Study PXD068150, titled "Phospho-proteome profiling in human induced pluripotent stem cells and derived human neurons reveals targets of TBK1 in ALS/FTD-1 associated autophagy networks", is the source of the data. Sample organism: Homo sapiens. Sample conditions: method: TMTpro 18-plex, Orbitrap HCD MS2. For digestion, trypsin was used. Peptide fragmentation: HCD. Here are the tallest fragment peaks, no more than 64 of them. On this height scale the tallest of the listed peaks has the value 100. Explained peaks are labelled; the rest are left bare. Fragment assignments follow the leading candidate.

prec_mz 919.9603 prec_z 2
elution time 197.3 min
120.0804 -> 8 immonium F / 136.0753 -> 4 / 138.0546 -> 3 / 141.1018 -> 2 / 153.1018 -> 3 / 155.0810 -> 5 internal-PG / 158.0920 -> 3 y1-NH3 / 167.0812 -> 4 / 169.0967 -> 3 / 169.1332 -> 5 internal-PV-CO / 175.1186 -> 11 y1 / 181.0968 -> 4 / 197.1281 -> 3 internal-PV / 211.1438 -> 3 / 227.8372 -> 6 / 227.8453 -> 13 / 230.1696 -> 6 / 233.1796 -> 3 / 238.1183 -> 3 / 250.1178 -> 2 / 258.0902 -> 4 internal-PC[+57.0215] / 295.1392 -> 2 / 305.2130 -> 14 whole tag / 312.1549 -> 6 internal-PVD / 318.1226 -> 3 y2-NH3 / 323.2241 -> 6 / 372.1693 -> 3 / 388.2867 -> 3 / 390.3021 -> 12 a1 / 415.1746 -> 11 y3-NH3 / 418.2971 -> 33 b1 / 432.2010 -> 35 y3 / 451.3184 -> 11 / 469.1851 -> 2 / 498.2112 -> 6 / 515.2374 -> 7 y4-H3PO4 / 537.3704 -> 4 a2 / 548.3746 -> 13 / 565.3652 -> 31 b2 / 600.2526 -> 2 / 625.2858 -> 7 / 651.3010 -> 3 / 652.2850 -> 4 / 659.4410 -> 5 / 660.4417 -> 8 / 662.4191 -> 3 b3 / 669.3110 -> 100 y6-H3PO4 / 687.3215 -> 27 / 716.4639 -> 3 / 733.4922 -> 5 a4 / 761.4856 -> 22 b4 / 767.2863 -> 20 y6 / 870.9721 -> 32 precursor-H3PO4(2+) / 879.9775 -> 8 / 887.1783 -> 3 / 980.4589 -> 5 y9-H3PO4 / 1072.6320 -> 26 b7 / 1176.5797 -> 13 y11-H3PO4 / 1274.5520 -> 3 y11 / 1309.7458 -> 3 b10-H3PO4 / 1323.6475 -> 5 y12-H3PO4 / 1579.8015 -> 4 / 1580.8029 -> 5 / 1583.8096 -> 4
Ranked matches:
  [+304.2071]-LFPVPVDPGT[+79.9663]PC[+57.0215]R [very high]
Chemical formula: C74[13C]7H129N18[15N]2O24PS
Monoisotopic mass: 1837.9122 Da
Share of listed intensity explained: 70%
Backbone bonds with an ion: 7 of 12
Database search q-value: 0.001
Precursor neutral mass: 1837.906 Da